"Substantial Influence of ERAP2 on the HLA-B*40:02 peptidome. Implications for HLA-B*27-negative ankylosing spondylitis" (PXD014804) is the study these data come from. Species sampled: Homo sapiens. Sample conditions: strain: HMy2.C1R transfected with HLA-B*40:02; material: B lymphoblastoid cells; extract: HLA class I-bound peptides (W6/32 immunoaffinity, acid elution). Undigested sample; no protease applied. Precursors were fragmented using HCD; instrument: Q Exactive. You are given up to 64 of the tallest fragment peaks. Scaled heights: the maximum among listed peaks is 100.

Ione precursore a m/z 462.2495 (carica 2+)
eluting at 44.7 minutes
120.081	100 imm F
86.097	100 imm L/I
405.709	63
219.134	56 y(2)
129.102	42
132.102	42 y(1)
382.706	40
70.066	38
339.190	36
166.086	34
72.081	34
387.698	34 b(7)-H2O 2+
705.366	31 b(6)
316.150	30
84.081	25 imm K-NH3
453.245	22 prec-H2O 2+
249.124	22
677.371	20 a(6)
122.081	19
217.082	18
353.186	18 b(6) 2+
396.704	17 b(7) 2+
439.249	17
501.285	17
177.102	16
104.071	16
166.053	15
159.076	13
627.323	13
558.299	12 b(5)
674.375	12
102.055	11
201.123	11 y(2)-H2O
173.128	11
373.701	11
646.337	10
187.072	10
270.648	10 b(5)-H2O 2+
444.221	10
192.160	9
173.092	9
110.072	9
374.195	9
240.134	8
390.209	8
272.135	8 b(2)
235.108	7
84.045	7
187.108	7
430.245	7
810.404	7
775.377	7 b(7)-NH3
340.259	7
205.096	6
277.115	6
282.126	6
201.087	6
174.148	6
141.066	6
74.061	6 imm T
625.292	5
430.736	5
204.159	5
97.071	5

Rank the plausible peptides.
RDTKGFSL, 0.98

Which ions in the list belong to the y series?
y1 and y2.